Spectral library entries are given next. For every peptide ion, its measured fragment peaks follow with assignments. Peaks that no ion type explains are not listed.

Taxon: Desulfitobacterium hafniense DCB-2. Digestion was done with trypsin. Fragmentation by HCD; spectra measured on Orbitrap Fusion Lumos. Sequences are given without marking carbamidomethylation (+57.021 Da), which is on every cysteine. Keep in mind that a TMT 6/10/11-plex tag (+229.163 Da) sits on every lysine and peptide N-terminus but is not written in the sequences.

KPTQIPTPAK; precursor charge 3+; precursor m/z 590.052
230.172	999	whole tag
272.688	61	y3++
294.219	42	b1++
376.278	344	y1+
393.271	59	b3++
447.316	120	y2+
457.301	363	b4++
513.843	70	b5++
544.369	397	y3+
587.432	143	b1+
645.419	66	y4+
742.471	253	y5+
785.533	43	b3+
913.594	107	b4+
Assignment confidence: 99%